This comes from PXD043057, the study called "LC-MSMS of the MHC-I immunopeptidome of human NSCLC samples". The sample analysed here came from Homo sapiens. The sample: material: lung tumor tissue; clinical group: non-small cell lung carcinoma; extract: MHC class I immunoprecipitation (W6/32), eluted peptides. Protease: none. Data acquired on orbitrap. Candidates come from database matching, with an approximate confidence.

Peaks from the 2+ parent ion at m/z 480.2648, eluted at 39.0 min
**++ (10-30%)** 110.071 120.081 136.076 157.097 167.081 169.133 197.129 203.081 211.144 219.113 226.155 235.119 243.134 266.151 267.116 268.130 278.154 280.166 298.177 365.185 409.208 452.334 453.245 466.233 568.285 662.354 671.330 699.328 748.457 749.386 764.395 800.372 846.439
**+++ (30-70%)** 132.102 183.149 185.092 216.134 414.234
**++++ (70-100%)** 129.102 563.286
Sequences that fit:
  LPSVPTSKM - high, 99%
Modifications: none; Molecular formula: C42H74N10O13S; Monoisotopic mass: 958.5158 Da; Matched intensity: 32%; Bond coverage: 7 of 8; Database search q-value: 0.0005; Taxon: Homo sapiens; Precursor neutral mass: 958.515 Da
Fragment matches:
  563.286 y5
  183.149 a2
  414.234 internal PTSK
  211.144 b2
  749.386 y7
  365.185 y3
  278.154 y2
  662.354 y6
  280.166 b3-H2O
  298.177 b3
  466.233 y4
  846.439 y8